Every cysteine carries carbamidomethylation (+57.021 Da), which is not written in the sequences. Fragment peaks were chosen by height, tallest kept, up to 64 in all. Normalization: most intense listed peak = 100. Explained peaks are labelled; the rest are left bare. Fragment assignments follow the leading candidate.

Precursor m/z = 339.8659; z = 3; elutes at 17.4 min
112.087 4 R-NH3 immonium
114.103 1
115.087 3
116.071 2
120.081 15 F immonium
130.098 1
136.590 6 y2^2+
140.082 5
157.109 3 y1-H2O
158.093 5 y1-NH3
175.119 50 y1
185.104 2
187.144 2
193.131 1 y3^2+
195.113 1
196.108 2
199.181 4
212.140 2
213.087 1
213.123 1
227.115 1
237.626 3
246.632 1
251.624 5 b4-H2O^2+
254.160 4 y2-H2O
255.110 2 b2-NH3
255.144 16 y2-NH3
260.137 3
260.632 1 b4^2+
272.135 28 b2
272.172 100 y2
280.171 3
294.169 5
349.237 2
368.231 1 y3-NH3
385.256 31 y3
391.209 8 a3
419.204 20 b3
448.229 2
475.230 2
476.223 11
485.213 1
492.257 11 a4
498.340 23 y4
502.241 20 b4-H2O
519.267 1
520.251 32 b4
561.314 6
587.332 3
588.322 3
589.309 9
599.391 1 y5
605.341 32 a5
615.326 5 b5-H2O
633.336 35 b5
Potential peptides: {"RDFTLIPR": "firm, 99%"}
Modifications: none
Calculated mass: 1016.5767 Da
Cleavages seen: 6 of 7
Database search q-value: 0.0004
From protein: Cell division control protein 53 (CDC53, Q12018)
Position in protein: 320-327
Protein's organism: Saccharomyces cerevisiae

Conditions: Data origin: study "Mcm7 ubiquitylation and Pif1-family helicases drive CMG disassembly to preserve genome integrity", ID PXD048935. The sample was prepared from Saccharomyces cerevisiae. IgG bead immunoprecipitation from S-phase yeast extracts; SDS-PAGE on 4-12% Bis-Tris gels; each lane cut into 40 slices, trypsin digested (GeLC40); LC-MS/MS on Orbitrap Exploris 480; Scaffold analysis. Sample details: strain: W303 background; material: cell extract immunoprecipitate; time: mid S-phase; extract: IgG immunoprecipitation, gel lane cut into 40 slices. Proteins were digested with trypsin. Acquired on Orbitrap Exploris 480.